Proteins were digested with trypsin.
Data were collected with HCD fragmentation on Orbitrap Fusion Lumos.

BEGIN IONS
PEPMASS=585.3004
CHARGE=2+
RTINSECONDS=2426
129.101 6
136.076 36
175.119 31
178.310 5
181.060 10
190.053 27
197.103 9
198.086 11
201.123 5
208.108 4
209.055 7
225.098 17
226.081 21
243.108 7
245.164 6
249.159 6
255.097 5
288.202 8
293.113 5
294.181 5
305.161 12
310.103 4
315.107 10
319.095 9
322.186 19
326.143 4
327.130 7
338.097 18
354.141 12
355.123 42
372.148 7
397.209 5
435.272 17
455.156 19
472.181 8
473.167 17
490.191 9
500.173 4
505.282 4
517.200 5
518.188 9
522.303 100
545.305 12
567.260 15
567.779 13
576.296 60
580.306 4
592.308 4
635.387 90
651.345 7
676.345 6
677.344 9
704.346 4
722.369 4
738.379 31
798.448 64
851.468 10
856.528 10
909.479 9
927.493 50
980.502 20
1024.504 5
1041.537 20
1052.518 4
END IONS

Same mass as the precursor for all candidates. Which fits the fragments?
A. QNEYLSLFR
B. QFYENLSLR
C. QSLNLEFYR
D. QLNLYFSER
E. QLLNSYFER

QNEYLSLFR, labeled A. Compare the matched b and y ions: 10 for A, 3 for B, 2 for C, 2 for D and 2 for E.

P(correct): 0.99
Peaks accounted for:
* 136.076 = imm. Y
* 175.119 = y1
* 201.123 = int(LS)
* 225.098 = b2-H2O
* 226.081 = b2-NH3
* 243.108 = b2
* 293.113 = int(EY)
* 305.161 = y2-NH3
* 322.186 = y2
* 354.141 = b3-H2O
* 355.123 = b3-NH3
* 372.148 = b3
* 435.272 = y3
* 505.282 = y4-NH3
* 517.200 = b4-H2O
* 518.188 = b4-NH3
* 522.303 = y4
* 576.296 = prec-H2O++
* 635.387 = y5
* 798.448 = y6
* 909.479 = y7-H2O
* 927.493 = y7
* 1024.504 = y8-NH3
* 1041.537 = y8